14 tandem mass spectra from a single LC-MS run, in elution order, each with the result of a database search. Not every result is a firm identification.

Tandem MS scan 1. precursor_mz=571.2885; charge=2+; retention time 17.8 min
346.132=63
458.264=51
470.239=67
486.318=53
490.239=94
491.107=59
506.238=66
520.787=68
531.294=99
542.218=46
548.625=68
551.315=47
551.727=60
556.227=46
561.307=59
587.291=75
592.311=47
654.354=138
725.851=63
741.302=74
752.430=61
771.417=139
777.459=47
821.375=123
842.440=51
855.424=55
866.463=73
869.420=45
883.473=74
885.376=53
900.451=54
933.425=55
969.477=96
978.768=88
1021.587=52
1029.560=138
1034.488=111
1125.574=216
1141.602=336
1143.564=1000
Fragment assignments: 506.238 y4; 866.463 y7-H2O
Candidate: EQKHIMAER (50%) or other (50%)
Observed mass: 1140.562 Da

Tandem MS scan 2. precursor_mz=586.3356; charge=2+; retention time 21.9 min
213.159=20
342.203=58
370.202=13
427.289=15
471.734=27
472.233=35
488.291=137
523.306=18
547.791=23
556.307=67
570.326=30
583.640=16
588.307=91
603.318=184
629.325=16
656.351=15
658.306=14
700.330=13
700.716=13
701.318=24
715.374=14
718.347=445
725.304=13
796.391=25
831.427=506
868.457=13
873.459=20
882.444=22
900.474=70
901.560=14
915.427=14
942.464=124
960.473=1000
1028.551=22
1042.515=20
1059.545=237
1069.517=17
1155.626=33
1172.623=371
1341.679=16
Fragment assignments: -
Candidate: no reliable match
Observed mass: 1170.657 Da

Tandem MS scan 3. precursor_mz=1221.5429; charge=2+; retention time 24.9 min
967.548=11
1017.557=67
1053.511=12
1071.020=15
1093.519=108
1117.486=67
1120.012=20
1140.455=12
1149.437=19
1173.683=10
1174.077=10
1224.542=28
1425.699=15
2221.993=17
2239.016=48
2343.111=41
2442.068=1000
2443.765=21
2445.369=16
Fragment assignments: -
Candidate: no peptide assigned
Observed mass: 2441.071 Da

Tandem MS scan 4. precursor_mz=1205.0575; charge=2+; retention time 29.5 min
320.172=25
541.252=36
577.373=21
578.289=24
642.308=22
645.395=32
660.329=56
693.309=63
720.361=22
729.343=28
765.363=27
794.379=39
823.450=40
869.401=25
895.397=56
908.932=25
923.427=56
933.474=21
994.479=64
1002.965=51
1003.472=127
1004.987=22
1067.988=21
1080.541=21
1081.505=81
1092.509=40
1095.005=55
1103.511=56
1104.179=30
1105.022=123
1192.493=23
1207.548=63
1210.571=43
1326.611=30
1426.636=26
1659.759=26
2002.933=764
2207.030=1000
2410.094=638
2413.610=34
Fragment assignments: -
Candidate: no peptide assigned
Observed mass: 2408.100 Da

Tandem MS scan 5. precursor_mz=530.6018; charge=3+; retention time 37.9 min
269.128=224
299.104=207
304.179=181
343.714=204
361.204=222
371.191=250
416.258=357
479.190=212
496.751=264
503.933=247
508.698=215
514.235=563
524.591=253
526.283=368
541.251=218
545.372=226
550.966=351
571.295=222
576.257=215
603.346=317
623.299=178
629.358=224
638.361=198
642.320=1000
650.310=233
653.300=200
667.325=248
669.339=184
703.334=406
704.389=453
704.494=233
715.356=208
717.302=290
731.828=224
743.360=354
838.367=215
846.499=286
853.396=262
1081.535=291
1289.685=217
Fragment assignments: 603.346 y5; 704.389 y6 +T; 642.320 b5; 269.128 b2-NH3; 524.591 precursor-H2O^3
Candidate: ERLDQPM(+15.99)TEIVSR (65%) or other (35%)
Observed mass: 1588.784 Da

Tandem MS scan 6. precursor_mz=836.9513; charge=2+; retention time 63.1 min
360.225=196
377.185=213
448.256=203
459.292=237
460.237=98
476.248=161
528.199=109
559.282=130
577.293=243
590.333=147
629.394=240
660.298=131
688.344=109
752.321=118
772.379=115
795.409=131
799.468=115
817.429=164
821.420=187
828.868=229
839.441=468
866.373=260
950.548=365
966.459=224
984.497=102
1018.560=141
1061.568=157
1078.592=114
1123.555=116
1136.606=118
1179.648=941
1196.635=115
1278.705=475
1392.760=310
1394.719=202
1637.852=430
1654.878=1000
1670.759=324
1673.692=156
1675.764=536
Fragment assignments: -
Candidate: unassigned
Observed mass: 1671.888 Da

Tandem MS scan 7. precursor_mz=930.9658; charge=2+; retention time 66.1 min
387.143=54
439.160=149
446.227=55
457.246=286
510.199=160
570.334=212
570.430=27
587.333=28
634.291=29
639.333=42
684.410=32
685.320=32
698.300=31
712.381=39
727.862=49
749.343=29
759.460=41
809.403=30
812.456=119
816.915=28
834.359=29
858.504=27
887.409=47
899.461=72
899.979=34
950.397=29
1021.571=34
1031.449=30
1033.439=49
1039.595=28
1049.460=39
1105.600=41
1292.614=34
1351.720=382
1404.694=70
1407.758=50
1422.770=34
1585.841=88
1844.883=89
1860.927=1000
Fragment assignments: -
Candidate: none found
Observed mass: 1859.917 Da

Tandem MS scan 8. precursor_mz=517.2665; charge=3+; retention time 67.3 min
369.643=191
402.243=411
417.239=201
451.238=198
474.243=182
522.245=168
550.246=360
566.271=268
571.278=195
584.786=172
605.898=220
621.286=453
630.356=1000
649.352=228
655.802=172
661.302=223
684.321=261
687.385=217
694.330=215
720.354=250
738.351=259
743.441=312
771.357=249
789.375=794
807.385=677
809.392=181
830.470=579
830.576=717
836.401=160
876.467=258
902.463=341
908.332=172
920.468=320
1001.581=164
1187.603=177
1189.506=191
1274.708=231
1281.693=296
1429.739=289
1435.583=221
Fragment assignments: 550.246 y5; 807.385 y8 +GIS; 920.468 y9 +L; 630.356 b6; 743.441 b7 +L; 789.375 y8-H2O; 902.463 y9-H2O
Candidate: TSLEKALGISSDSNK (45%) or other (55%)
Observed mass: 1548.778 Da

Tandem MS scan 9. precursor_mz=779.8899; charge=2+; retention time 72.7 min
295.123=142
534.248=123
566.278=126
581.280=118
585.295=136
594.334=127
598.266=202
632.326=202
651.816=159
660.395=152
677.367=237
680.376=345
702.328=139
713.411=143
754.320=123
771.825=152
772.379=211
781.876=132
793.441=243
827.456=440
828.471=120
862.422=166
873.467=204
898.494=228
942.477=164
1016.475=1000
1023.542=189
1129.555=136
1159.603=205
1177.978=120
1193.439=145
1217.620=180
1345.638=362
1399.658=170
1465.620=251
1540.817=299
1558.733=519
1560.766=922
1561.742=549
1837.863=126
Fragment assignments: 862.422 y7; 1016.475 y9 +PG; 1129.555 y10 +L
Candidate: ATSVALPGWSPSETR (55%) or other (45%)
Observed mass: 1557.765 Da

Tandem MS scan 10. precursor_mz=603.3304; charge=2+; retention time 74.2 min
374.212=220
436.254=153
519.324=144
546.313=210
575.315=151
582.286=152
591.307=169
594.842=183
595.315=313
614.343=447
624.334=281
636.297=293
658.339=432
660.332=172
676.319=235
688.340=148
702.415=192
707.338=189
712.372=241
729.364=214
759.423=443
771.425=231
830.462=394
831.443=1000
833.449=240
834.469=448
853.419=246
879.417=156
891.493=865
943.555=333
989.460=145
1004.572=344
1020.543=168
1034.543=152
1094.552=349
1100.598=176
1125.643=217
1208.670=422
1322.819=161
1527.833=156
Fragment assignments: 702.415 y8; 759.423 y9 +G; 830.462 y10 +A; 943.555 y11 +L; 660.332 b7
Candidate: DFLAGGVAAAVSK (90%)
PTMs: none | Matched intensity: 14% | Protein: ADP/ATP translocase 1 (SLC25A4, P12235) | Residues: 11-23 | Observed mass: 1204.646 Da

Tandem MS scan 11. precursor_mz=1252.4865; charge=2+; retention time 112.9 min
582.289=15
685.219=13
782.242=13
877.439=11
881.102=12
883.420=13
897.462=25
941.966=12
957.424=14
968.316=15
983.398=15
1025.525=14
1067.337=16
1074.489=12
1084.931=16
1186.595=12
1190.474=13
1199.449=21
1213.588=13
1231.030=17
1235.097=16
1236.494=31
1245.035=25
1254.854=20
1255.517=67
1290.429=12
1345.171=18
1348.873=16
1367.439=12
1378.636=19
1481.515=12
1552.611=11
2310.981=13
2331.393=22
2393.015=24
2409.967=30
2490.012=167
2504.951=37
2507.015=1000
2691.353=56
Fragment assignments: -
Candidate: not identified
Observed mass: 2502.958 Da

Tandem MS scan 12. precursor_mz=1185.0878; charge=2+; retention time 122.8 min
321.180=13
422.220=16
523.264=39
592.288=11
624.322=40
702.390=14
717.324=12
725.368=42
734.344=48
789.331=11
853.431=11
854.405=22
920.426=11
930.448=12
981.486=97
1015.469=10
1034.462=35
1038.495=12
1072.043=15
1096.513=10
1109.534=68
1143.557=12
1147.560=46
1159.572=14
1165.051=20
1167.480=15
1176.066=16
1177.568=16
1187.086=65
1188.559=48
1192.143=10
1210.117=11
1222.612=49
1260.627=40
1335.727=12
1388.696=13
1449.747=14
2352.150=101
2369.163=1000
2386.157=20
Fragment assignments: -
Candidate: no reliable match
Observed mass: 2368.161 Da

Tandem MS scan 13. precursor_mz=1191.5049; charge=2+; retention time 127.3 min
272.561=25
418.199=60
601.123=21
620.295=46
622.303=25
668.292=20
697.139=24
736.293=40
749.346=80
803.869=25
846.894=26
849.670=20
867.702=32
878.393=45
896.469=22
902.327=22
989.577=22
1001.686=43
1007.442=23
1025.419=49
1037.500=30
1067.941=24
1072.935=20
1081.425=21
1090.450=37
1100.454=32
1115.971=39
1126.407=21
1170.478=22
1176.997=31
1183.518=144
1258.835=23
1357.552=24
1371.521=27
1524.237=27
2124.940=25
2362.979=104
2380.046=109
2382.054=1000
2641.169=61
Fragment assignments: -
Candidate: unassigned
Observed mass: 2380.995 Da

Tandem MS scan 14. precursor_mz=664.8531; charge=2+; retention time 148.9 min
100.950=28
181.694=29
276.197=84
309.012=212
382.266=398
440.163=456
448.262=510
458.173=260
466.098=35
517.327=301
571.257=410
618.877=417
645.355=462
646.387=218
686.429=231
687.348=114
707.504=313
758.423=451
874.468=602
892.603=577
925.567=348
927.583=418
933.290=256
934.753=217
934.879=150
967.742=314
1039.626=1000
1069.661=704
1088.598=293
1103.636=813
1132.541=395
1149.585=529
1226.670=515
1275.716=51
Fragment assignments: 645.355 y6; 571.257 b5
Candidate: NDANRLQDAIAK (35%) or other (65%)
Observed mass: 1327.692 Da

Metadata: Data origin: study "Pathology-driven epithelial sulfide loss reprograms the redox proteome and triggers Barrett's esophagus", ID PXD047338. The specimen is from Homo sapiens. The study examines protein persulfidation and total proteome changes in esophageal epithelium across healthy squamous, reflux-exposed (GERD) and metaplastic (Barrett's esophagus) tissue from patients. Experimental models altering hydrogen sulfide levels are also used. The sample: material: esophageal biopsy. Protease for the digest: trypsin. Data were collected on timsTOF Pro 2.